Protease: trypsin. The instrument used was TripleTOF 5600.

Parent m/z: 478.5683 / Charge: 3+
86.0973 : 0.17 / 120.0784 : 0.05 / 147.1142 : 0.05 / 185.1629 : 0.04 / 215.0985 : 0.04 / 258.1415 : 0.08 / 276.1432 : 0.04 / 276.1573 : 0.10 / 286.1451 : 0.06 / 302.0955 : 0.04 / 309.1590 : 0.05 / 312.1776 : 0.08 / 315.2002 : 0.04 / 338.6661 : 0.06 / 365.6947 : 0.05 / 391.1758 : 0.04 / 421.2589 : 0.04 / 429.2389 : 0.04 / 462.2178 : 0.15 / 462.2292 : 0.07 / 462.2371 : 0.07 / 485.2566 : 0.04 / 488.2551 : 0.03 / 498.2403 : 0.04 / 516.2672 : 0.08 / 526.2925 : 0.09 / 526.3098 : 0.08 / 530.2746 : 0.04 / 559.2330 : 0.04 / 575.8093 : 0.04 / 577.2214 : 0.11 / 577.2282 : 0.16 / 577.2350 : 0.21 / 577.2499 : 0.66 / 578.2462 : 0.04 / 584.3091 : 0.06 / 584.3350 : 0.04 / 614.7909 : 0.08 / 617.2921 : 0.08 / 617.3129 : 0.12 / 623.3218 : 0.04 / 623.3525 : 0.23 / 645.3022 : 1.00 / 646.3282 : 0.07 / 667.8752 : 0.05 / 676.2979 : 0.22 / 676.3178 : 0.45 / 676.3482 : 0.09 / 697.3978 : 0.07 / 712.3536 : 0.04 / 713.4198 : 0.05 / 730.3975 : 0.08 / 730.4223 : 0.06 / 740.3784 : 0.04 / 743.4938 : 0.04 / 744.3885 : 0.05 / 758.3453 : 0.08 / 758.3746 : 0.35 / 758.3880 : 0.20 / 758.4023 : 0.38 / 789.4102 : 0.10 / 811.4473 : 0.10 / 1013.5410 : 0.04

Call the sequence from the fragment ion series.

At charge 3+, a precursor m/z of 478.5683 gives a neutral mass of 1432.683 Da.

Starting from water plus a proton (19.018), the y series reads from the C-terminus:
y1 147.1142: +128.0964 = K
y2 276.1573: +129.0431 = E
y3 391.1758: +115.0185 = D
y4 462.2178: +71.0420 = A
y5 577.2499: +115.0321 = D
y6 676.3178: +99.0679 = V
y7 789.4102: +113.0924 = L/I
Taking the last y ion from MH+ leaves 644.28 = a gap, not read here

From a start of one proton (1.007), the b ions read from the N-terminal end:
b? 516.2672: +515.2599 = a gap, not read here
b? 645.3022: +129.0350 = E
b? 758.3880: +113.0858 = L/I

So far the sequence reads [515.2599]ELVDADEK, with masses in place of the unread parts. Each L may be isoleucine.

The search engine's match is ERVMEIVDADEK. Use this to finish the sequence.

- ERVM: calculated 515.253, observed 515.2599
Whole peptide: calculated 1432.687 Da, measured 1432.683.

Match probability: 99%
Peak labels:
mz,ion
86.0973,Imm-L/I
147.1142,y1
258.1415,y2-H2O
276.1573,y2
338.6661,y6²⁺
391.1758,y3
429.2389,b7²⁺
462.2178,y4
498.2403,b4-H2O
516.2672,b4
559.2330,y5-H2O
577.2499,y5
617.3129,a5
645.3022,b5
676.3178,y6
730.3975,a6
740.3784,b6-H2O
758.3880,b6
789.4102,y7